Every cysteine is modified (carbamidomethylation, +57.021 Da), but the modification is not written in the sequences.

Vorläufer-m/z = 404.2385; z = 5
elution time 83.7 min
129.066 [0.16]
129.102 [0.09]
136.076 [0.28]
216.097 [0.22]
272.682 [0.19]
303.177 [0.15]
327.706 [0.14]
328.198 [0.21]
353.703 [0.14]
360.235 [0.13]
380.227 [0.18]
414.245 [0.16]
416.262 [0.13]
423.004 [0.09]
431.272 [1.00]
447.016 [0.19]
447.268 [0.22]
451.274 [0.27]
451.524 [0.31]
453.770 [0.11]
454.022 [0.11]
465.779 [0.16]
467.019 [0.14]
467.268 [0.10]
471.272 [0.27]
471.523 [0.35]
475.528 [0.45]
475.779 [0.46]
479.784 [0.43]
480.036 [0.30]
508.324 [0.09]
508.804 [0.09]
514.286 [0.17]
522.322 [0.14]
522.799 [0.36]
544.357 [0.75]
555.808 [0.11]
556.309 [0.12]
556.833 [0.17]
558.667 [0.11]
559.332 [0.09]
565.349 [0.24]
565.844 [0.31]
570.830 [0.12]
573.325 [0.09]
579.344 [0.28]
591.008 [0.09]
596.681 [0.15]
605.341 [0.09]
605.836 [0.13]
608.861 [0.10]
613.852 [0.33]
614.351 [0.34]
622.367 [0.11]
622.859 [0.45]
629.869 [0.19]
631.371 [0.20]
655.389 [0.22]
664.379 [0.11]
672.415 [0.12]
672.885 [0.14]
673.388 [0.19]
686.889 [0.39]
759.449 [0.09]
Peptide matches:
  TNLERVRIYISQLARGK (confidence 99%)
Molecular formula: C88H153N29O25
Precursor error: -1.5 ppm
Cleavages seen: 8 of 16
Precursor neutral mass: 2016.156 Da
Explained peaks: {"y1-H2O": 129.102, "imm. Y": 136.076, "b2": 216.097, "y5++": 272.682, "b8+++": 328.198, "y3": 360.235, "y7++": 380.227, "y4-NH3": 414.245, "y4": 431.272, "y5": 544.357, "b9++": 573.325, "b10++": 629.869, "y6-NH3": 655.389, "b11-H2O++": 664.379, "y6": 672.415, "b11++": 673.388, "y7": 759.449}

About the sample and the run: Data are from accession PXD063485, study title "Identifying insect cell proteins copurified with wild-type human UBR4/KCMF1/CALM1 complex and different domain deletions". In terms of species, the sample is from Trichoplusia ni. Experimental condition: strain: High Five cells; material: purified recombinant human UBR4/KCMF1/CALM1 complex with copurified insect proteins; extract: HisTrap affinity and size-exclusion purification. Digested with trypsin. MS2 spectra: HCD, acquired on Orbitrap Exploris 480.